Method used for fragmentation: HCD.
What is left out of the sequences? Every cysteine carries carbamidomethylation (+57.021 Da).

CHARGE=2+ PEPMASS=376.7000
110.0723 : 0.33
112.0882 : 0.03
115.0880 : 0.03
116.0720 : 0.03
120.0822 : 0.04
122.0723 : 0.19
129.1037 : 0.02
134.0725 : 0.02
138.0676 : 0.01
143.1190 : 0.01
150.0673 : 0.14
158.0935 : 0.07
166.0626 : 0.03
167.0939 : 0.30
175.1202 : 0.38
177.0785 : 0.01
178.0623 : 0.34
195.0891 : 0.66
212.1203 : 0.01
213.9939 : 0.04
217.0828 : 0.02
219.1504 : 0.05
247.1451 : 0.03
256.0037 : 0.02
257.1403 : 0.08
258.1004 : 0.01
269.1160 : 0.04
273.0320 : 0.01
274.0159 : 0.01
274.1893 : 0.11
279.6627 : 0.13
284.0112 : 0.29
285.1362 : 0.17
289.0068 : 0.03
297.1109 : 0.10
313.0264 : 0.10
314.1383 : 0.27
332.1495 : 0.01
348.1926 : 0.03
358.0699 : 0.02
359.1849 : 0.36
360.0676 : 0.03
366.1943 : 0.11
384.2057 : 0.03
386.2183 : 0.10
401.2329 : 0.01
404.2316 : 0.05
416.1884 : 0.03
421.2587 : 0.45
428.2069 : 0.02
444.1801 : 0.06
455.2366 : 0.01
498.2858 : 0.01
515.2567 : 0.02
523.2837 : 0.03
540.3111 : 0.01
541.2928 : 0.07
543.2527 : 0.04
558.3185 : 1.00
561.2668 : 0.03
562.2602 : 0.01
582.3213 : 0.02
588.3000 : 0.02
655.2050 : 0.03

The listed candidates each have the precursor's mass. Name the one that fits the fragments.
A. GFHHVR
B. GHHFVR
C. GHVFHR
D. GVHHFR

B fits best.

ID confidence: probable, 90%
Labelled peaks: [(175.1202, "y1"), (274.1893, "y2"), (421.2587, "y3"), (558.3185, "y4"), (279.6627, "y4²⁺"), (348.1926, "y5²⁺"), (195.0891, "b2"), (332.1495, "b3"), (158.0935, "y1-NH3"), (404.2316, "y3-NH3"), (540.3111, "y4-H2O"), (541.2928, "y4-NH3"), (177.0785, "b2-H2O"), (314.1383, "b3-H2O"), (167.0939, "a2"), (219.1504, "internal FV-CO"), (247.1451, "internal FV"), (257.1403, "internal HF-CO"), (285.1362, "internal HF"), (384.2057, "internal HFV"), (110.0723, "imm(H)"), (112.0882, "imm(R-NH3)"), (120.0822, "imm(F)")]